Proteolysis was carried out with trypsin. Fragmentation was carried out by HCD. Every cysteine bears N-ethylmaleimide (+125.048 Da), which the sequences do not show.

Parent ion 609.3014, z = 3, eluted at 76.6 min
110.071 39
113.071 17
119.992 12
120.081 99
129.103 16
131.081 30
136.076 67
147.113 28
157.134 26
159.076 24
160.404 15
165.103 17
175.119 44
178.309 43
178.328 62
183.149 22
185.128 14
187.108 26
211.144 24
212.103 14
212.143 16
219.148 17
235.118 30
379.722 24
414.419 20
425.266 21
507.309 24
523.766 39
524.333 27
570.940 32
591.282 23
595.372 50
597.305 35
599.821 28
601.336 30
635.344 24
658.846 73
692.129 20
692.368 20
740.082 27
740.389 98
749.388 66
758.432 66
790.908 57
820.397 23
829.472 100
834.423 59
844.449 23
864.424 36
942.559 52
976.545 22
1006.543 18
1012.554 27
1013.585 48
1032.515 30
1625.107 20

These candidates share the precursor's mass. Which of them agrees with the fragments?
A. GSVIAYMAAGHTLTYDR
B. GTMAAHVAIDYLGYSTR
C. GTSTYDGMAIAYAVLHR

Option C: GTSTYDGMAIAYAVLHR. Tally of matched b and y ions: 2 for A, 3 for B and 15 for C.

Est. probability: 0.99
Marked peaks: {"110.071": "H immonium", "131.081": "a2", "136.076": "Y immonium", "157.134": "int(AI-CO)", "159.076": "b2", "175.119": "y1", "185.128": "int(AI)", "379.722": "y6²⁺", "425.266": "y3", "507.309": "y4-NH3", "524.333": "y4", "595.372": "y5", "601.336": "y11²⁺", "658.846": "y12²⁺", "740.389": "y13²⁺", "758.432": "y6", "790.908": "y14²⁺", "829.472": "y7", "834.423": "y15²⁺", "942.559": "y8", "1013.585": "y9"}